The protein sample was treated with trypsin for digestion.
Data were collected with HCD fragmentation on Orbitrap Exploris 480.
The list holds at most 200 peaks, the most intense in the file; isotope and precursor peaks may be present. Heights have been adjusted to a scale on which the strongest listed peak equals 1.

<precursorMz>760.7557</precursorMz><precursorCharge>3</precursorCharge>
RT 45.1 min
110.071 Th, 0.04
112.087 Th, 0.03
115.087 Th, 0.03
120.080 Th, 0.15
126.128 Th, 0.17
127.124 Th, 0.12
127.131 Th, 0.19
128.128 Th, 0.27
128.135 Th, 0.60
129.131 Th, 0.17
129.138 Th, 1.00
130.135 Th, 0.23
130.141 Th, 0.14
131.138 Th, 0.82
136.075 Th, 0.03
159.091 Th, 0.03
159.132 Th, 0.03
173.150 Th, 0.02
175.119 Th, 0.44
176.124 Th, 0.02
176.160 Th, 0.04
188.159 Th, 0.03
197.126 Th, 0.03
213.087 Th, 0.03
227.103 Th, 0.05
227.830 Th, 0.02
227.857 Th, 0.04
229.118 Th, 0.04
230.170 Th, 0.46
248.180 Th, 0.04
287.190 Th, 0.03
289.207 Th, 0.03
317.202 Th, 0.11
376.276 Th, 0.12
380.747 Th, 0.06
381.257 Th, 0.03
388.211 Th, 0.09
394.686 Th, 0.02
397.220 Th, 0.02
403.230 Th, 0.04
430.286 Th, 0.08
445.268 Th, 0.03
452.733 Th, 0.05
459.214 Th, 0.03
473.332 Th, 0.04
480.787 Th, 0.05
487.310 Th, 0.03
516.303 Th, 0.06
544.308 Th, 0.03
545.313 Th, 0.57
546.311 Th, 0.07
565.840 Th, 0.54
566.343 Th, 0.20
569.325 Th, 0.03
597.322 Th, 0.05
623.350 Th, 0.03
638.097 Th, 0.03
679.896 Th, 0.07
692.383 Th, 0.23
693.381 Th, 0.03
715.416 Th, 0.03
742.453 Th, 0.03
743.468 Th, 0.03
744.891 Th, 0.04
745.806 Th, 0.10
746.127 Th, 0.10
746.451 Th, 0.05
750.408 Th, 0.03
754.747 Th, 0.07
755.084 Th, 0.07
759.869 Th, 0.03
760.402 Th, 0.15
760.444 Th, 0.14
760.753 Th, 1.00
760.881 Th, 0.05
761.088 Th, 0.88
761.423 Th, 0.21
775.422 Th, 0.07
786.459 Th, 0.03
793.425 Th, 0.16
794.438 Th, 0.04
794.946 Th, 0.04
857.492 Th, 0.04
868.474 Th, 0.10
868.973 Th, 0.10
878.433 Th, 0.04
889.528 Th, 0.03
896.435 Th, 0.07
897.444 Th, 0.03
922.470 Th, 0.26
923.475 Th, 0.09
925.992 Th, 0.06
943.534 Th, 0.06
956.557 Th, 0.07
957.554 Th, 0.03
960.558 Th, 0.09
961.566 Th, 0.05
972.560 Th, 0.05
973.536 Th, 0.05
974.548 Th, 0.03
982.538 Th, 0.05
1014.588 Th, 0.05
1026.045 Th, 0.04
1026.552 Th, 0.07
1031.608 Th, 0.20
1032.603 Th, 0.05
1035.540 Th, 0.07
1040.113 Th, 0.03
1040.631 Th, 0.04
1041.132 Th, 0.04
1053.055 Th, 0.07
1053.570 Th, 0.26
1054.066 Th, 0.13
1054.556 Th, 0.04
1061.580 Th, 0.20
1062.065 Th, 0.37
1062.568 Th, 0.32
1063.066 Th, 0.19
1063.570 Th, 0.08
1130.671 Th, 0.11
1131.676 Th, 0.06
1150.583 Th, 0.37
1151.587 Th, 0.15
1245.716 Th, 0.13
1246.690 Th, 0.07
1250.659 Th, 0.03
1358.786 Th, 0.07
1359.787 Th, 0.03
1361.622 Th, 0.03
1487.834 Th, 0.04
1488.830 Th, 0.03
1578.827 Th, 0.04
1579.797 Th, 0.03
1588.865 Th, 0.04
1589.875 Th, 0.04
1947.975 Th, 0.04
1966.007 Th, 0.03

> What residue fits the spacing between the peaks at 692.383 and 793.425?
The two peaks differ by 101.042; this matches threonine (T), residue mass 101.048.

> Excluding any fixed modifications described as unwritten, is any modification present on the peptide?
Modified: yes (a TMT 6/10/11-plex tag on the N-terminus and a TMT 6/10/11-plex tag on K13).

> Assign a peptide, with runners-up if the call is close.
1. [TMT6plex]-SLDFTELDVAAEK[TMT6plex]IDR (confidence 0.99)

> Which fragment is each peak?
175.119 is y1 | 403.230 is y3 | 380.747 is y4++ | 889.528 is y5 | 445.268 is y5++ | 960.558 is y6 | 480.787 is y6++ | 1031.608 is y7 | 516.303 is y7++ | 1130.671 is y8 | 565.840 is y8++ | 623.350 is y9++ | 1358.786 is y10 | 679.896 is y10++ | 1487.834 is y11 | 1588.865 is y12 | 868.474 is y13++ | 925.992 is y14++ | 982.538 is y15++ | 317.202 is b1 | 430.286 is b2 | 545.313 is b3 | 692.383 is b4 | 793.425 is b5 | 922.470 is b6 | 1150.583 is b8 | 1053.570 is b15++ | 743.468 is y4-NH3 | 943.534 is y6-NH3 | 1014.588 is y7-NH3 | 973.536 is y15-H2O++ | 775.422 is b5-H2O | 289.207 is a1 | 754.747 is precursor-H2O+++ | 760.753 is precursor+++ | 229.118 is internal LD | 487.310 is internal EK[TMT6plex] | 715.416 is internal EK[TMT6plex]ID | 112.087 is imm(R-NH3) | 120.080 is imm(F) | 230.170 is intact tag | 126.128 is reporter ion | 127.124 is reporter ion | 127.131 is reporter ion | 128.128 is reporter ion | 128.135 is reporter ion | 129.131 is reporter ion | 129.138 is reporter ion | 130.135 is reporter ion | 130.141 is reporter ion | 131.138 is reporter ion | 176.124 is y1 isotope | 566.343 is y8++ isotope | 693.381 is b4 isotope | 755.084 is precursor-H2O+++ isotope | 761.088 is precursor+++ isotope | 761.423 is precursor+++ 2nd isotope | 868.973 is y13++ isotope | 923.475 is b6 isotope | 961.566 is y6 isotope | 1032.603 is y7 isotope | 1054.066 is b15++ isotope | 1131.676 is y8 isotope | 1151.587 is b8 isotope | 1359.787 is y10 isotope | 1488.830 is y11 isotope | 1589.875 is y12 isotope

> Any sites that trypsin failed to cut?
Cleavage was missed after K13, for a total of 1.